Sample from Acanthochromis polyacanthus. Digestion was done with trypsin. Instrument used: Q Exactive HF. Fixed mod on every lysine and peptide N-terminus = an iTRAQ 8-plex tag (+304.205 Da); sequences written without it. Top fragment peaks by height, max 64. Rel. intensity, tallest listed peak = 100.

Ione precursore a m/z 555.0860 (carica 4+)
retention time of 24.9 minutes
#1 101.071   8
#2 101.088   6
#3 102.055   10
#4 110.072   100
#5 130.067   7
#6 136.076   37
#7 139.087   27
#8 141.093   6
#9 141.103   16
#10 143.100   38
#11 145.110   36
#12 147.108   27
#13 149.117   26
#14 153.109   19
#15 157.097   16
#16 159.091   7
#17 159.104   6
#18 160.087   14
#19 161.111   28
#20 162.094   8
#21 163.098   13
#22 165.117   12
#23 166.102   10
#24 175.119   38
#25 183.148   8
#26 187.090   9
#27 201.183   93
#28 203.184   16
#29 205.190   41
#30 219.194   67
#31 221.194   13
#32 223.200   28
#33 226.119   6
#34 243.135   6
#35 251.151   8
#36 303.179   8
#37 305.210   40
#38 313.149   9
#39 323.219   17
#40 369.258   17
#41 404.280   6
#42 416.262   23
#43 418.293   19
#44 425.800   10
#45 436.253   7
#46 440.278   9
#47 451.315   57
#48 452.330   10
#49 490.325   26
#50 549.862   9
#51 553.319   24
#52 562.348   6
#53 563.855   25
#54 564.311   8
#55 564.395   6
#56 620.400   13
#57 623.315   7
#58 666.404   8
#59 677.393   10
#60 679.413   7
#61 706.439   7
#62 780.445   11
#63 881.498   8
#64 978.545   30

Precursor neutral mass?
2216.315 Da, i.e. (m/z − 1.00728) × 4.

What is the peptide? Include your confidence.
KLEFIPTNLHIQR
Est. probability: 0.99

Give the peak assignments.
101.071 immonium Q, 102.055 immonium E, 110.072 immonium H, 175.119 y(1), 303.179 y(2), 305.210 intact tag, 313.149 internal-PTN, 369.258 b(1)(2+), 416.262 y(3), 425.800 b(2)(2+), 490.325 b(3)(2+), 553.319 y(4), 563.855 b(4)(2+), 620.400 b(5)(2+), 666.404 y(5), 780.445 y(6), 881.498 y(7), 978.545 y(8)

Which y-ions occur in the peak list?
y1, y2, y3, y4, y5, y6, y7 and y8.